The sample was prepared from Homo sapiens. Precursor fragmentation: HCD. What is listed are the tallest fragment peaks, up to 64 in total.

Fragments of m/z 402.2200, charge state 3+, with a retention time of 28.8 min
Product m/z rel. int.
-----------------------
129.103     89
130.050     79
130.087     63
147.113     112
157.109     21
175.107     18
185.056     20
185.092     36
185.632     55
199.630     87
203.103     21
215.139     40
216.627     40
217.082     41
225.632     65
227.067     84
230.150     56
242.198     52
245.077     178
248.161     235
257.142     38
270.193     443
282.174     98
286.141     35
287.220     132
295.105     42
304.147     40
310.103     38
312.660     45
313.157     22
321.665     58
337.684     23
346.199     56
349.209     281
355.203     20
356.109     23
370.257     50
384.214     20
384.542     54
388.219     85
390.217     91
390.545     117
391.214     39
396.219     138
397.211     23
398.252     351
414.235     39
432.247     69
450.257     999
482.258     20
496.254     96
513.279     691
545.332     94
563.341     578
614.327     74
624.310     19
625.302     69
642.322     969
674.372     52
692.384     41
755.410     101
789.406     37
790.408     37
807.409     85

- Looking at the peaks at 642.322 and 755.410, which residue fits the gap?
  The gap is 113.088, which matches leucine or isoleucine (L/I), residue mass 113.084.

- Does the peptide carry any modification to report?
  No reportable modification.

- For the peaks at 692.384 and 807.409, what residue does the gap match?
  The observed gap, 115.025, agrees with the residue mass of aspartate (D), 115.027.

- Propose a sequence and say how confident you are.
  * RLQDELTTTK (90%)

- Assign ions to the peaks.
  y1-H2O 129.103; y1-NH3 130.087; y1 147.113; y3++ 175.107; internal TT-H2O 185.092; b3++ 199.630; internal TT 203.103; internal LT 215.139; y4-H2O++ 216.627; internal DE-CO 217.082; y4++ 225.632; internal DE-H2O 227.067; y2-H2O 230.150; a2 242.198; internal DE 245.077; y2 248.161; b4++ 257.142; b2 270.193; y5++ 282.174; b5-H2O++ 312.660; b5++ 321.665; y3 349.209; a3 370.257; p-H2O+++ 396.219; b3 398.252; y4-H2O 432.247; y4 450.257; b4-NH3 496.254; b4 513.279; y5-H2O 545.332; y5 563.341; a5 614.327; b5-H2O 624.310; b5-NH3 625.302; b5 642.322; y6-H2O 674.372; y6 692.384; b6 755.410; y7-H2O 789.406; y7-H2O isotope 790.408; y7 807.409

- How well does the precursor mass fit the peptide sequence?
  Since the calculated m/z is 402.2226, the error works out to -6.4 ppm.

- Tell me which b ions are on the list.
  b2, b3, b4, b5 and b6.

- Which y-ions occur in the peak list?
  y1, y2, y3, y4, y5, y6 and y7.

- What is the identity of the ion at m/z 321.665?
  The ion b5++ accounts for m/z 321.665: the first 5 residues (RLQDE), charge 2+.